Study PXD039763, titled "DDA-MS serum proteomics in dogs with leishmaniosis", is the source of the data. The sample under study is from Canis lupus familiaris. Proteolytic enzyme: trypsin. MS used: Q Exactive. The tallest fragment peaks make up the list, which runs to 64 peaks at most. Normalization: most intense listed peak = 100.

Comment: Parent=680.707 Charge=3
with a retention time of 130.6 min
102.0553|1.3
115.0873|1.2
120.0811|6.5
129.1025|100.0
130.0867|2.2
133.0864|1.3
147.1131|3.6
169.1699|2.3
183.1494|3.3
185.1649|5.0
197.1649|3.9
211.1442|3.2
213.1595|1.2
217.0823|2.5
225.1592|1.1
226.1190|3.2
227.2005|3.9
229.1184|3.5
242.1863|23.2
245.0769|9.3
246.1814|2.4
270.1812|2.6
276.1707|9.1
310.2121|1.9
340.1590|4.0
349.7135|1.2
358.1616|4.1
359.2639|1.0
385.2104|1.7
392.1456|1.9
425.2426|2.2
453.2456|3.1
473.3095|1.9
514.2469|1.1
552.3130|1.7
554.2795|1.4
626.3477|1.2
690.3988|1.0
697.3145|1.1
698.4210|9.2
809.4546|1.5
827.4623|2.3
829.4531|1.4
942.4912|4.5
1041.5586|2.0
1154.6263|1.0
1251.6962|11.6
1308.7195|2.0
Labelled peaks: imm(E) at 102.0553, imm(F) at 120.0811, a1 at 129.1025, y1-NH3 at 130.0867, y1 at 147.1131, internal PL-CO at 183.1494, internal LV-CO at 185.1649, internal PL at 211.1442, internal LV at 213.1595, internal DE-CO at 217.0823, internal PQ at 226.1190, internal LD at 229.1184, a2 at 242.1863, internal DE at 245.0769, y2 at 246.1814, b2 at 270.1812, internal FK at 276.1707, internal PLV at 310.2121, internal PQN at 340.1590, y6++ at 349.7135, internal LDE at 358.1616, y3 at 359.2639, b3 at 385.2104, internal DEF at 392.1456, internal PLVD at 425.2426, internal PQNL at 453.2456, y4 at 473.3095, b4 at 514.2469, internal PQNLV at 552.3130, internal PLVDE at 554.2795, y11++ at 626.3477, y12++ at 690.3988, y6 at 698.4210, y7-H2O at 809.4546, y7 at 827.4623, y8 at 942.4912, y9 at 1041.5586, y11 at 1251.6962
ID: [Carbamidomethyl]-VLDEFKPLVDEPQNLVK, probability 70%
Precursor neutral mass: 2039.099 Da